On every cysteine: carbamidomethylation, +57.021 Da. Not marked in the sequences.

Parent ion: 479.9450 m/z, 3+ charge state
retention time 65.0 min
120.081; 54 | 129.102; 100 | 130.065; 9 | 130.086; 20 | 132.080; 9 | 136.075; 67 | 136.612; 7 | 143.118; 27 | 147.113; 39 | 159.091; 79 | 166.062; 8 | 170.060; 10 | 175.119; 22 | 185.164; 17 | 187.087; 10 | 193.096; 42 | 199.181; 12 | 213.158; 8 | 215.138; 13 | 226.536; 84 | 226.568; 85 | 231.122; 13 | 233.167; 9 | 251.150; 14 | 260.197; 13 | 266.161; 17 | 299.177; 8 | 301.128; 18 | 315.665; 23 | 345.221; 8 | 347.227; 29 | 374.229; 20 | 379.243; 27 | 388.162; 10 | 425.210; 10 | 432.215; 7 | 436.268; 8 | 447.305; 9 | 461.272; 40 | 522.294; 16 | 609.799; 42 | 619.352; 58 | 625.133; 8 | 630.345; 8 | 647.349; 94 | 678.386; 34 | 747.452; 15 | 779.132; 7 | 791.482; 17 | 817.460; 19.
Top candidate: KHLLEGIWNSLK, near certain, 99%
Modified residues: none | Elemental formula: C67H108N18O17 | Theoretical neutral mass: 1436.8140 Da | Precursor mass error: -0.6 ppm | Backbone bonds with an ion: 9 of 11 | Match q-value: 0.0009 | From protein: Aldo/keto reductase (CBS1_02535, A0ABX5QQV1) | Neutral mass: 1436.813 Da
Identified fragments:
y1-H2O 129.102
y5 647.349
imm W 159.091
y4 461.272
y1 147.113
b6 678.386
y3 347.227
b3 379.243
y5-NH3++ 315.665
y1-NH3 130.086
y7 817.460
b2 266.161
b7 791.482
y2 260.197
internal-WNS 388.162

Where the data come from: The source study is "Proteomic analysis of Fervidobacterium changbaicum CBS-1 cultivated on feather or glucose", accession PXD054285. The sample material stems from Fervidobacterium changbaicum. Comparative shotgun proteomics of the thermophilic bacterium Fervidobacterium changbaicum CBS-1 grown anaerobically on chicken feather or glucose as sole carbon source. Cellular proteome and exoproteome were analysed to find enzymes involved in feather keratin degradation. Sample details: strain: CBS-1; genome: CP026721. The enzyme used for digestion was trypsin. Spectra from Orbitrap Exploris 480.